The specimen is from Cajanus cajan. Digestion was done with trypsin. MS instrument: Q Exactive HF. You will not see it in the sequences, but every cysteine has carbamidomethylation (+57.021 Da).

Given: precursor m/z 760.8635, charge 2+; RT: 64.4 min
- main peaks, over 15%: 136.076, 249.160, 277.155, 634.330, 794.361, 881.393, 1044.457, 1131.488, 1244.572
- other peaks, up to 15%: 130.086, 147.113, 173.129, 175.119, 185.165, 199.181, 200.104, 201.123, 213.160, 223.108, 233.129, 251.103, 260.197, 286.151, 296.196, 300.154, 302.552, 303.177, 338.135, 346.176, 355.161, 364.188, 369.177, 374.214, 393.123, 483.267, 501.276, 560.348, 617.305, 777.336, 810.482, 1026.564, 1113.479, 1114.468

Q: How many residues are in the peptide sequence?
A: 12 residues in total.

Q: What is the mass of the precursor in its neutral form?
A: 1519.712 Da, where the mass equals 2 times (m/z − 1.00728).

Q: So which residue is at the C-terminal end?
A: Arginine, written R.

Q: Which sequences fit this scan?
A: LYISYSCPYAQR (99%)

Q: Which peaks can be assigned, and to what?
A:
1131.488: y9
249.160: a2
136.076: Imm-Y
881.393: y7
1244.572: y10
277.155: b2
634.330: y5
1044.457: y8
794.361: y6
175.119: y1
617.305: y5-NH3
346.176: internal YIS-H2O
201.123: internal IS
1113.479: y9-H2O
173.129: internal IS-CO
374.214: y3
1114.468: y9-NH3
364.188: internal YIS
251.103: internal SY
223.108: internal SY-CO
286.151: y2-NH3
338.135: internal SYS
777.336: y6-NH3
200.104: internal AQ
303.177: y2